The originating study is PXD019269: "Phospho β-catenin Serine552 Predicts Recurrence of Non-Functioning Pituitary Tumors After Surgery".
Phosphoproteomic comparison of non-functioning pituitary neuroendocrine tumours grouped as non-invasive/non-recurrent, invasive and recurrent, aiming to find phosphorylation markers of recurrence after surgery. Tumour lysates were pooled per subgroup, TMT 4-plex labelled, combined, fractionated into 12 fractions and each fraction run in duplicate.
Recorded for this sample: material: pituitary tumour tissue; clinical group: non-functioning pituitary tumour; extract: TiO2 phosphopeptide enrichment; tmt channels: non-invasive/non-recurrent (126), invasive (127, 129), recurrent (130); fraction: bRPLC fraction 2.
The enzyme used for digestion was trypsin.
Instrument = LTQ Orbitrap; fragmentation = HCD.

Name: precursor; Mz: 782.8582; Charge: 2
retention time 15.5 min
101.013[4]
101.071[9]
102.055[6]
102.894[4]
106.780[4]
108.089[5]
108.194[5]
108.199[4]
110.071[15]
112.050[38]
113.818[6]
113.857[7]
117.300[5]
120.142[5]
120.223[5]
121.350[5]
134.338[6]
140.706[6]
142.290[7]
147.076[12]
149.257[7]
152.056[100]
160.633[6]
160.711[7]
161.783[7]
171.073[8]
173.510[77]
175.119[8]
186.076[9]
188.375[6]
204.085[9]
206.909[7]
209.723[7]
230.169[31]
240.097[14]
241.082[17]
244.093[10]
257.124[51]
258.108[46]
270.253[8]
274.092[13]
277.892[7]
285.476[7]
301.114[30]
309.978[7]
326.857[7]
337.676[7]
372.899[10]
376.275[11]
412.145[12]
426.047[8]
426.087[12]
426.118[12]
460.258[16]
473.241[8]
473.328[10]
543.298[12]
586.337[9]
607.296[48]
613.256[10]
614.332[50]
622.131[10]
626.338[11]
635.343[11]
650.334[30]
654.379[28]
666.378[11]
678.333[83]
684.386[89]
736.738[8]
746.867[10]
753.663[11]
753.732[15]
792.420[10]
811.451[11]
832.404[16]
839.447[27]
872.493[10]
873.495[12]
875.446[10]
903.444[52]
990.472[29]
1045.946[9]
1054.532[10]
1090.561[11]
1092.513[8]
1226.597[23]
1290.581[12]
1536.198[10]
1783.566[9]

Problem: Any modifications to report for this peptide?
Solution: Yes, record a TMT 6/10/11-plex tag on the N-terminus and oxidation on M3.

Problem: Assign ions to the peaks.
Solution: 101.071 = Q immonium, 102.055 = E immonium, 147.076 = y1, 230.169 = cleaved tag, 257.124 = y2-H2O, 258.108 = y2-NH3, 301.114 = int QGD, 460.258 = b2, 543.298 = b3-CH4SO, 607.296 = b3, 614.332 = b4-CH4SO, 650.334 = a4, 678.333 = b4, 832.404 = b6, 839.447 = b7-CH4SO, 875.446 = a7, 903.444 = b7, 990.472 = b8, 1054.532 = b9-CH4SO, 1290.581 = b11

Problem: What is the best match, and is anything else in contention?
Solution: (tmt)-TEM(ox)APGASQGDQQ 99%